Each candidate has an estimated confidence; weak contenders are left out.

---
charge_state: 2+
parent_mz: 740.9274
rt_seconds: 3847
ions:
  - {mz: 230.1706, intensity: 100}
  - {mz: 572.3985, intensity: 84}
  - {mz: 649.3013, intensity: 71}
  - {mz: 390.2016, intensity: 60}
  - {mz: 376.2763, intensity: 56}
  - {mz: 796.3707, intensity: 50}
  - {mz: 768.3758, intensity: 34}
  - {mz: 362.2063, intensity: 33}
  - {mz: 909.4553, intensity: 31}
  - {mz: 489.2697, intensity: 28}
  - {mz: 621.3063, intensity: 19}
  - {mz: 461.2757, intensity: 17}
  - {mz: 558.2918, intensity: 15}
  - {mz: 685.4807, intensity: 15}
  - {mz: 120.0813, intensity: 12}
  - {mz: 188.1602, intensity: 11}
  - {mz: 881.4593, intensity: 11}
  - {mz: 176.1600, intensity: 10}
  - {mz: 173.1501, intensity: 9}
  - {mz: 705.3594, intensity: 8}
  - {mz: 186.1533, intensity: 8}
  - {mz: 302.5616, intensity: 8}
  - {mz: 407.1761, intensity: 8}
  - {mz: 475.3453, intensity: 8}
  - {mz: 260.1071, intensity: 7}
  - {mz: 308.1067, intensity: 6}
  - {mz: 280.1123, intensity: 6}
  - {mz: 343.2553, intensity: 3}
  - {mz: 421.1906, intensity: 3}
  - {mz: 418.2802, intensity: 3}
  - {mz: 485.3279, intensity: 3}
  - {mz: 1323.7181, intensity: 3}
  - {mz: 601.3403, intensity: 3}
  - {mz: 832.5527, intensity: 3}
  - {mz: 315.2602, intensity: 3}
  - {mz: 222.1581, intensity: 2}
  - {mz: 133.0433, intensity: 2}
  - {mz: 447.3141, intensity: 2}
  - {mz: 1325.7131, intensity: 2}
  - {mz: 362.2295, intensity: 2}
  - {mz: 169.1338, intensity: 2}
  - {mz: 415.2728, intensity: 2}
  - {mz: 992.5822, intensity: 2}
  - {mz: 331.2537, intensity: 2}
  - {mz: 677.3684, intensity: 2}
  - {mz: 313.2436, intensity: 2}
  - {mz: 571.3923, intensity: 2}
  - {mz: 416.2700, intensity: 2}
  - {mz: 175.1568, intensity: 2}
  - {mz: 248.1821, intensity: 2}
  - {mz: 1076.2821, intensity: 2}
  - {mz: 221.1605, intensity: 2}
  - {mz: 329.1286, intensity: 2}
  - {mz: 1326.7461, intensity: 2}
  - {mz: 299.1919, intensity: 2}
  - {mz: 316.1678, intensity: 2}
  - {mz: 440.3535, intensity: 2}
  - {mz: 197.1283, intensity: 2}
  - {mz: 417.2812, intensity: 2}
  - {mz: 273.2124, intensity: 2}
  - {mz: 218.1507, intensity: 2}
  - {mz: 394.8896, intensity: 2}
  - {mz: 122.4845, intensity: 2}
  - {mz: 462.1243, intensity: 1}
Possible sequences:
  (tmt)-C(cam)VC(cam)FLPVK(tmt) | 0.99
Modifications: a TMT 6/10/11-plex tag on the N-terminus, carbamidomethylation on C1, carbamidomethylation on C3 and a TMT 6/10/11-plex tag on K8
Chemical formula: C62[13C]8H115N13[15N]2O15S2
Calculated mass: 1479.8348 Da
Error: +3.7 ppm
Share of listed intensity explained: 83%
Bond coverage: 7 of 7
Source protein: Trimeric intracellular cation channel type A (Tmem38a, Q3TMP8)
Residues whose order the peaks leave open: none
Identified fragments:
- Imm-F, 120.0813
- Imm-C(cam), 133.0433
- int. PV-CO, 169.1338
- int. PV, 197.1283
- cleaved tag, 230.1706
- int. VC(cam), 260.1071
- int. C(cam)F-CO, 280.1123
- int. C(cam)F, 308.1067
- a1, 362.2063
- y1, 376.2763
- b1, 390.2016
- int. VC(cam)F, 407.1761
- int. C(cam)FL, 421.1906
- a2, 461.2757
- y2, 475.3453
- b2, 489.2697
- y3, 572.3985
- a3, 621.3063
- b3, 649.3013
- y4, 685.4807
- a4, 768.3758
- b4, 796.3707
- y5, 832.5527
- a5, 881.4593
- b5, 909.4553
- y6, 992.5822

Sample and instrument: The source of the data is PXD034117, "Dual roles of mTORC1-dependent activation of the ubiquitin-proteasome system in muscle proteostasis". In terms of species, the sample is from Mus musculus. Peptides were produced with trypsin as the protease. Instrument | Q Exactive HF.